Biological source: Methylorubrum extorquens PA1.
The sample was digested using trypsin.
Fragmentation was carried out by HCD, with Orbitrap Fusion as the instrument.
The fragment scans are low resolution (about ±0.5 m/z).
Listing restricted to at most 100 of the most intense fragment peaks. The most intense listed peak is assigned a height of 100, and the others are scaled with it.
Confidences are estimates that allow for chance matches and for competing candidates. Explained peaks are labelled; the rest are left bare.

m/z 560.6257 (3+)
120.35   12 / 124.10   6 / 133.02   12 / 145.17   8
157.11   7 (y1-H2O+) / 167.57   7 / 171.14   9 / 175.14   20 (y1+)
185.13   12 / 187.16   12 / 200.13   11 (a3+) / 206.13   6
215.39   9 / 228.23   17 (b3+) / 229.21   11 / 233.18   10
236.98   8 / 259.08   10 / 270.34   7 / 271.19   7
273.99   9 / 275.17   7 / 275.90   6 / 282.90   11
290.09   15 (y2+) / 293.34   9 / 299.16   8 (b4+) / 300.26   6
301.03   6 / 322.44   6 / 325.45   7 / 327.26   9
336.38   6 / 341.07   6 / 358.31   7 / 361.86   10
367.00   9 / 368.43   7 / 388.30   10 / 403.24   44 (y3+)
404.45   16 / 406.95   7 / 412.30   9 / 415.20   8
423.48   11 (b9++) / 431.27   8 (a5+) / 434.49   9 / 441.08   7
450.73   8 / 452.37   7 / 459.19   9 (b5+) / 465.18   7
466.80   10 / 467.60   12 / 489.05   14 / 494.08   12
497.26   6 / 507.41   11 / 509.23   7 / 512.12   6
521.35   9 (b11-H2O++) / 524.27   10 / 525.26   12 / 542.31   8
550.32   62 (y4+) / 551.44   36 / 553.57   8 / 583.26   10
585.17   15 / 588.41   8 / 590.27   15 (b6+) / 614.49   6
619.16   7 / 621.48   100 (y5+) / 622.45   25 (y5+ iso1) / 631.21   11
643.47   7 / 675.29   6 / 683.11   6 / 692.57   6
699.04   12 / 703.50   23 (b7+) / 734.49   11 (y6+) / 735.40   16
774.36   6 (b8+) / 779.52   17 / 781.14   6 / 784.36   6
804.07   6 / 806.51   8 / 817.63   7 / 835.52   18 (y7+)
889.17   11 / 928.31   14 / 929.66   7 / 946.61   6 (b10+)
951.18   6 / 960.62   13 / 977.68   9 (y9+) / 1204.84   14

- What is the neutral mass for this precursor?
  1678.855 Da. Working: subtract the proton mass 1.00728 from the m/z, then multiply by 3.

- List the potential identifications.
  1. GGIAC(cam)MLAATLAFLDR, 99%

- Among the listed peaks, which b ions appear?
  b3, b4, b5, b6, b7, b8, b9 and b10.

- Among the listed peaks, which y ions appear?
  y1, y2, y3, y4, y5, y6, y7 and y9.